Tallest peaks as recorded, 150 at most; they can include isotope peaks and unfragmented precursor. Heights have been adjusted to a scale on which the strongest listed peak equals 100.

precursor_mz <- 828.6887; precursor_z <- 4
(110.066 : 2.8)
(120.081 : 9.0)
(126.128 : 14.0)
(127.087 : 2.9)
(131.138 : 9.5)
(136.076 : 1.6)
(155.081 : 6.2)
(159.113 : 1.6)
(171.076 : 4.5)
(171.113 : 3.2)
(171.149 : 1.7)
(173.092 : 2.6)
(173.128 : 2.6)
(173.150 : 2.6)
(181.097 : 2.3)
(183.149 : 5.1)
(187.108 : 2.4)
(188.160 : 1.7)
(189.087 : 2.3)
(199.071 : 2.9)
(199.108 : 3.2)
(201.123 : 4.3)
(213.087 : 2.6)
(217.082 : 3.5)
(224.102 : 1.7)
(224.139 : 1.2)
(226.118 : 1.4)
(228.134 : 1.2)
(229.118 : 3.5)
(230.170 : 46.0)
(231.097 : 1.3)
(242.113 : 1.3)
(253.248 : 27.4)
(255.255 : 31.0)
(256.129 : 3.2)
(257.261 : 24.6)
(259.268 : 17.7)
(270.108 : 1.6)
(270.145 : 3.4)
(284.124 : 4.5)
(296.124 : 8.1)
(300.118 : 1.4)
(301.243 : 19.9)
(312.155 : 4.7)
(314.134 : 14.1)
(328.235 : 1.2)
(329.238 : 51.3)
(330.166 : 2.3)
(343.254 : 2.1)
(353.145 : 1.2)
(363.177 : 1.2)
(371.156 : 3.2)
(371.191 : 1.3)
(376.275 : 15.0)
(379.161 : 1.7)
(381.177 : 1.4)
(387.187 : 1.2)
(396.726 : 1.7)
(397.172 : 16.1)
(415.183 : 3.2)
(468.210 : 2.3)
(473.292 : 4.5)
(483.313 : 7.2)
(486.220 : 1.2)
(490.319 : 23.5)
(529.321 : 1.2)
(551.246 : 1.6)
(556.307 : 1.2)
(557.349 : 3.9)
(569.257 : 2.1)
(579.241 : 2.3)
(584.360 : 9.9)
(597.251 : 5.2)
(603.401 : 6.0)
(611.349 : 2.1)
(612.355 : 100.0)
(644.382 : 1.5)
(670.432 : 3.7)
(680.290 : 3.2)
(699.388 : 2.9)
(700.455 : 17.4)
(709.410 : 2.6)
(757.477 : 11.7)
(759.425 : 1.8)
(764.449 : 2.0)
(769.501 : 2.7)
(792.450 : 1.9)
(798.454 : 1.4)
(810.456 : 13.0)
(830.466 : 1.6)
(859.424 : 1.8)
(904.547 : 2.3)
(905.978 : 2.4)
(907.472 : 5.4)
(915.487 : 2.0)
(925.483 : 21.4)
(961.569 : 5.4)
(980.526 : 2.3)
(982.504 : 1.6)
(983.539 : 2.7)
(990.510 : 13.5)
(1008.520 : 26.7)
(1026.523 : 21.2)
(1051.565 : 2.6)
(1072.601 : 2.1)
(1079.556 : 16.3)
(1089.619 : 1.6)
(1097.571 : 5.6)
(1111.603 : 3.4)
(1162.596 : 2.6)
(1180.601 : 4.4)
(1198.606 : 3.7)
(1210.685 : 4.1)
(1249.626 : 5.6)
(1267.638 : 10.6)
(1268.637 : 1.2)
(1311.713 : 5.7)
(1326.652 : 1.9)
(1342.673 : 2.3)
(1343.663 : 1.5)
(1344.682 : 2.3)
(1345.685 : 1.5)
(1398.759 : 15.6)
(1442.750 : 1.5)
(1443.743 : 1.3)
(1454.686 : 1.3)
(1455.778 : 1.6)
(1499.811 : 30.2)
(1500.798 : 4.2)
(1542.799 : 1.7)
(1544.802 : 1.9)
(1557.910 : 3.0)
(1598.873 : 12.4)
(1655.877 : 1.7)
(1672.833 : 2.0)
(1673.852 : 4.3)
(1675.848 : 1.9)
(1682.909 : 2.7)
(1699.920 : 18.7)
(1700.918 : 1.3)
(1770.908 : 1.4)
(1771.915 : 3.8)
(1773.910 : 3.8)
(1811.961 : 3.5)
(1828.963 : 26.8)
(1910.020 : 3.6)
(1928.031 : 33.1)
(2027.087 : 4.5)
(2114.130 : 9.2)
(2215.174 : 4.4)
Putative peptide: no peptide assigned
Measured neutral mass: 3310.726 Da

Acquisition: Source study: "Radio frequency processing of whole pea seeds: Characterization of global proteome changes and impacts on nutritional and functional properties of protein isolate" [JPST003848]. The biological source of the sample is Lathyrus oleraceus subsp. oleraceus. The sample: material: seed protein isolate. Proteolysis: trypsin. Mass spectrometer: Q Exactive.